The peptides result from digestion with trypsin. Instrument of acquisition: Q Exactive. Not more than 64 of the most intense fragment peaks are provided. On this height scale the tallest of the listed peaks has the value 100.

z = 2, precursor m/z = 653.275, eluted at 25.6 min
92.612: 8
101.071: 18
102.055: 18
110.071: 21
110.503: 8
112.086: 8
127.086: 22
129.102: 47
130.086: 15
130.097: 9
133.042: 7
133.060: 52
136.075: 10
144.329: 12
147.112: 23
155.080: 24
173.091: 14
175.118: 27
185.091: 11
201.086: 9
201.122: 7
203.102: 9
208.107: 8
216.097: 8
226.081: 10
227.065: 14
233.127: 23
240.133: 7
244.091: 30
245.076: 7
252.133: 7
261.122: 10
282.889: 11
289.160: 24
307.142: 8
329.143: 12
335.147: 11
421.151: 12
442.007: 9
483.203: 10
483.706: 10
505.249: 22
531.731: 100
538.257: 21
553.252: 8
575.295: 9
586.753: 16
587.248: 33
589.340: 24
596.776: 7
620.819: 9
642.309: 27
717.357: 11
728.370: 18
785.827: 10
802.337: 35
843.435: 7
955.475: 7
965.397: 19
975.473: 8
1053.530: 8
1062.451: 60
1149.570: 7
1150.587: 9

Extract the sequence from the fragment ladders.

Precursor neutral mass is 1304.535 Da (m/z 653.275, charge state 2+).

The y ions, taken from the C-terminus, build up from water plus a proton (19.018):
y1 175.118: +156.100 = R
y2 335.147: +160.029 = C(+57.02)
y4 505.249: +170.102 = a gap consistent with A + V, or G + L/I
y5 642.309: +137.060 = H
y6 802.337: +160.028 = C(+57.02)
y7 965.397: +163.060 = Y
y8 1062.451: +97.054 = P
From the final y ion to the whole peptide (MH+): 243.09 = a gap consistent with D + Q, or E + N, or G + W

Together the steps give [gap 243.09]PYC[Carbamidomethyl]H[gap 170.102]C[Carbamidomethyl]R, with each open stretch written as its mass.

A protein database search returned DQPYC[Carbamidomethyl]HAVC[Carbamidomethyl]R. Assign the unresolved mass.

243.09: DQ, 243.086 by calculation
170.102: AV, 170.106 by calculation
Peptide mass: 1304.539 Da (calculated).

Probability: 99%
Fragment matches:
175.118	y1
335.147	y2
505.249	y4
642.309	y5
802.337	y6
965.397	y7
483.203	y7++
1062.451	y8
531.731	y8++
244.091	b2
587.248	y9-NH3++
226.081	b2-H2O
227.065	b2-NH3
216.097	a2
233.127	internal-PY-CO
261.122	internal-PY
421.151	internal-PYC[Carbamidomethyl]
101.071	imm(Q)
110.071	imm(H)
112.086	imm(R-NH3)
133.042	imm(C(cam))
136.075	imm(Y)
483.706	y7++ iso1